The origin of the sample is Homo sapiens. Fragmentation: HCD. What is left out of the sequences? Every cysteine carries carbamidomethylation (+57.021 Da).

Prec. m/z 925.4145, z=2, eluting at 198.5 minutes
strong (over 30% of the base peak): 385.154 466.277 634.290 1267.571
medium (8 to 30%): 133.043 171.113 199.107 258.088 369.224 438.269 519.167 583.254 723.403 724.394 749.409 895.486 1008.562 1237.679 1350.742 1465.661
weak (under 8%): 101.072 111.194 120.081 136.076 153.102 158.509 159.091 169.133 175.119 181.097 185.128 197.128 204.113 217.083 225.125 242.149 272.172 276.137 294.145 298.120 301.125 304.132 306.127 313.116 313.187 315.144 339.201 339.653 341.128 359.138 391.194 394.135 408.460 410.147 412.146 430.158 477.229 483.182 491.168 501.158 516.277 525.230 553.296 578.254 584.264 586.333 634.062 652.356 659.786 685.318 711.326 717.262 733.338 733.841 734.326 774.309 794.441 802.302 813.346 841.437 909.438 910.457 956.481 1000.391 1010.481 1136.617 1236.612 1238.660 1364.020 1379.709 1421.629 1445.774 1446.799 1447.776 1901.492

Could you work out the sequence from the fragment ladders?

The precursor at m/z 925.4145, charge 2+, has a neutral mass of 1848.814 Da.

y series read C-terminus first; origin at water plus a proton (19.018):
y1 175.119: +156.101 = R
y2 272.172: +97.053 = P
y3 369.224: +97.052 = P
y4 466.277: +97.053 = P
y5 652.356: +186.079 = W
y6 749.409: +97.053 = P
y7 909.438: +160.029 = C(+57.02)
y8 1010.481: +101.043 = T
y10 1267.571: +257.090 = a mass that would fit C(+57.02) + P, or E + Q
y12 1465.661: +198.090 = a mass that would fit P + T
Last y -> MH+ (whole peptide): 384.16 = a gap, not read here

The b series is read from the N-terminus and starts from a proton (1.007):
b(n) 225.125: +224.118 = a gap, not read here
b(n) 385.154: +160.029 = C(+57.02)
b(n) 583.254: +198.100 = a mass that would fit P + T

That gives <224.118>C<198.100><257.090>TCPWPPPR; these steps do not settle the rest.

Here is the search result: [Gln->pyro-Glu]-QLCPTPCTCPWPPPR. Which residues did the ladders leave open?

224.118 Da is [Gln->pyro-Glu]-QL, whose residues add up to 224.116.
198.100 Da is PT, whose residues add up to 198.100.
257.090 Da is PC[Carbamidomethyl], whose residues add up to 257.083.
Whole peptide: calculated 1848.811 Da, measured 1848.814.

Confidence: 99%
Interpreted peaks: 466.277 y_4; 1267.571 y_10; 634.290 y_10 2+; 385.154 b_3; 133.043 imm C(cam); 749.409 y_6; 369.224 y_3; 171.113 int. PT-CO; 199.107 int. PT; 1465.661 y_12; 258.088 int. CP; 519.167 int. PCTC; 583.254 b_5; 359.138 int. CPT; 909.438 y_7; 1010.481 y_8; 733.841 y_12 2+ iso1; 802.302 int. PCTCPW; 733.338 y_12 2+; 175.119 y_1; 341.128 int. CPT-H2O; 159.091 imm W; 272.172 y_2; 197.128 a_2; 652.356 y_5; 225.125 b_2; 813.346 y_13 2+; 101.072 imm Q; 181.097 int. PT-H2O